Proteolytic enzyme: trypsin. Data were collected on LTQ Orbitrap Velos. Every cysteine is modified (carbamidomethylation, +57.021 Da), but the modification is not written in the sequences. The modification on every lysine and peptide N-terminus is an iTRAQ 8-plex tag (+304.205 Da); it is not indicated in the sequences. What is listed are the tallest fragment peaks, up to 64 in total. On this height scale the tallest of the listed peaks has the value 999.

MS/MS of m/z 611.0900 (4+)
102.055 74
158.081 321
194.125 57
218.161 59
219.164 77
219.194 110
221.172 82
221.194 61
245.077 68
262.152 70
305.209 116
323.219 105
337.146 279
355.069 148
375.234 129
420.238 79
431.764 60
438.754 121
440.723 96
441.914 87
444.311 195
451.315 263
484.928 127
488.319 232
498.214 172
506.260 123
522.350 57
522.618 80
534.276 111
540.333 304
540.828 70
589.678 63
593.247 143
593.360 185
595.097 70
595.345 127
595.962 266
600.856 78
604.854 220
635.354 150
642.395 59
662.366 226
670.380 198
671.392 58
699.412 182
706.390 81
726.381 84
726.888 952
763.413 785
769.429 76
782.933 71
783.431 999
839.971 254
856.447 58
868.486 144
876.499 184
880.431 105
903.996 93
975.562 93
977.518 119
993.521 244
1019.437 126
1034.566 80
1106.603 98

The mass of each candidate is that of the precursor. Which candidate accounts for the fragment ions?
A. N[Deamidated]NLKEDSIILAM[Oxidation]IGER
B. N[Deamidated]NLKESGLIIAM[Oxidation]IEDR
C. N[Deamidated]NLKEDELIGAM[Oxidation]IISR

Best fit: C
Matches among the b and y ions: 5 for A, 4 for B and 19 for C.

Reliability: 90%
Close rivals: NN[Deamidated]LKEDELIGAM[Oxidation]IISR (prob. 5%)
Peak labels (best match):
imm(E) 102.06
internal-ED 245.08
y2 262.15
intact tag 305.21
y3 375.23
b1 420.24
y8++ 438.75
y4 488.32
b2 534.28
b4++ 540.33
b5++ 604.85
y5 635.35
y6-CH4SO 642.40
b6++ 662.37
y7-CH4SO 699.41
y6 706.39
b7++ 726.89
y7 763.41
b8++ 783.43
b9++ 839.97
b10++ 868.49
y8 876.50
b11++ 904.00
b12++ 977.52